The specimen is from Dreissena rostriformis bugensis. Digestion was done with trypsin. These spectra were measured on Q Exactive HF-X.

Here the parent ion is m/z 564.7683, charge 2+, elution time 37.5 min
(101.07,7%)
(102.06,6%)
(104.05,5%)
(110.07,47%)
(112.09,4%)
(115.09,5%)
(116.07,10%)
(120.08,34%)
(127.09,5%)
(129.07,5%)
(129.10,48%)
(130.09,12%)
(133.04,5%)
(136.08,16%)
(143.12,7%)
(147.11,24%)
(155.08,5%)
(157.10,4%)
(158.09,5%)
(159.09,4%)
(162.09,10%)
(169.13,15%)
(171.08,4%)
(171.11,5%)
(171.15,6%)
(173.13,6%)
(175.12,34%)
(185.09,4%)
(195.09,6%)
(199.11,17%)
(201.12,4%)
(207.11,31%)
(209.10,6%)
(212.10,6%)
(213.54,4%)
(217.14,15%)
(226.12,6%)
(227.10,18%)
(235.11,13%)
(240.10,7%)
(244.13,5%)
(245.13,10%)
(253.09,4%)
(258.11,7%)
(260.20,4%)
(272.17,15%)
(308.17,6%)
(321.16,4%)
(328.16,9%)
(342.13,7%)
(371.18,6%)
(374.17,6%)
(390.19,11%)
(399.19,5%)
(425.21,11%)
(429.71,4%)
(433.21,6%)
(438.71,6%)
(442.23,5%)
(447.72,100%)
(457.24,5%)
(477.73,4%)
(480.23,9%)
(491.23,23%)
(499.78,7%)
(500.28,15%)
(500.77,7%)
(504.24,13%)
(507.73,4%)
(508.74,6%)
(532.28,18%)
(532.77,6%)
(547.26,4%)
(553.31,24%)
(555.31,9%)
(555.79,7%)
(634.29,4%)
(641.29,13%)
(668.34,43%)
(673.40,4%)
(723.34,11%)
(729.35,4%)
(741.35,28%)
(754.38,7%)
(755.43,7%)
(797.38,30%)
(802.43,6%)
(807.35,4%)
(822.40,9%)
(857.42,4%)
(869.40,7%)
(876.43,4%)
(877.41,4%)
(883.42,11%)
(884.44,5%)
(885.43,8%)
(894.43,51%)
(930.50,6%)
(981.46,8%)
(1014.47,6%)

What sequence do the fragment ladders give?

Precursor neutral mass is 1127.522 Da (m/z 564.7683, charge state 2+).

The y ladder begins at 19.018 (water plus a proton) and is read from the C-terminus:
y1 175.12: +156.10 = R
y3 425.21: +250.09 = perhaps S + Y (order unknown)
y4 553.31: +128.10 = K
y5 668.34: +115.03 = D
y6 797.38: +129.04 = E
y7 894.43: +97.05 = P
y8 981.46: +87.03 = S
From the final y ion to the full peptide (MH+): 147.07 = F

The steps fix FSPEDK{250.09}R, where a mass stands for residues that they leave open.

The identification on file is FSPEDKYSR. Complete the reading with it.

250.09 = YS (calculated 250.095)
The peptide's calculated mass is 1127.525 Da.

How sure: near certain, 99%
Peak labels: immonium E = 102.06; immonium R-NH3 = 112.09; immonium F = 120.08; immonium Y = 136.08; y1-NH3 = 158.09; y1 = 175.12; a2 = 207.11; b2 = 235.11; int PED = 342.13; y6-H2O++ = 390.19; y6++ = 399.19; y3 = 425.21; y7-H2O++ = 438.71; y7++ = 447.72; y8++ = 491.23; y4 = 553.31; y5 = 668.34; y6 = 797.38; y7-H2O = 876.43; y7 = 894.43; y8 = 981.46
Probably mixed in: LMELHGEGGGK, 2+, precursor 564.28. Ions: y1 = 147.11; b2 = 245.13; b3 = 374.17; y6 = 504.24; y8 = 754.38; y9 = 883.42; y10 = 1014.47